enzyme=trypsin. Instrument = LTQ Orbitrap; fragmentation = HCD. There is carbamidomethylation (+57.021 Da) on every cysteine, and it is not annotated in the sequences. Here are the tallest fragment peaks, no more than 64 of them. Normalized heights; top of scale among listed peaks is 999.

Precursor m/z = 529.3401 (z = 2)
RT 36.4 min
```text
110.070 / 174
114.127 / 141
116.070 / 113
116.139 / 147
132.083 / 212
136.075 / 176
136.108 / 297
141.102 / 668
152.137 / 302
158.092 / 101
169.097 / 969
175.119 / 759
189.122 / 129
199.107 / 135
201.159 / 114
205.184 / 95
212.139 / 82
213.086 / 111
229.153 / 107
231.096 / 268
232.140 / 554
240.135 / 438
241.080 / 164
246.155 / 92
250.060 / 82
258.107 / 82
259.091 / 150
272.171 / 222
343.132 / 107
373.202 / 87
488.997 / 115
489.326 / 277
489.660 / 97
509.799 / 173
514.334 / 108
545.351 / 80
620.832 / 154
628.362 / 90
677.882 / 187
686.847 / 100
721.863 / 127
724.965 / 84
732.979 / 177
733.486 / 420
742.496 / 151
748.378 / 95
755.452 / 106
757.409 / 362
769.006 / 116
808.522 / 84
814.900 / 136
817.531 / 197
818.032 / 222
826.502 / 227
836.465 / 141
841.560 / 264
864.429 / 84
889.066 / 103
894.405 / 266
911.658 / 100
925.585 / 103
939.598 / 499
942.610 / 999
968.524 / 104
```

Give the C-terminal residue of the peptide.
Arginine (R)

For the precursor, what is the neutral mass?
1056.666 Da, where the mass equals 2 times (m/z − 1.00728).

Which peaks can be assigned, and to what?
m/z 175.119: y_1
m/z 742.496: y_6
m/z 841.560: y_7
m/z 942.610: y_8
m/z 116.070: b_1
m/z 628.362: b_6
m/z 158.092: y_1-NH3
m/z 925.585: y_8-NH3
m/z 199.107: b_2-H2O
m/z 189.122: a_2

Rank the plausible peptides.
(me2)-STVAQLVK(me2)R
Certainty: highly likely, 90%

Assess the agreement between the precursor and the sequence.
The calculated m/z comes out at 529.3400, for an error of +0.1 ppm.

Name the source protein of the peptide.
ATP synthase F(1) complex subunit alpha, mitochondrial (Atp5f1a, Q03265), residues 254 to 262.

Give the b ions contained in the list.
b1 and b6.

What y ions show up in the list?
y1, y6, y7 and y8.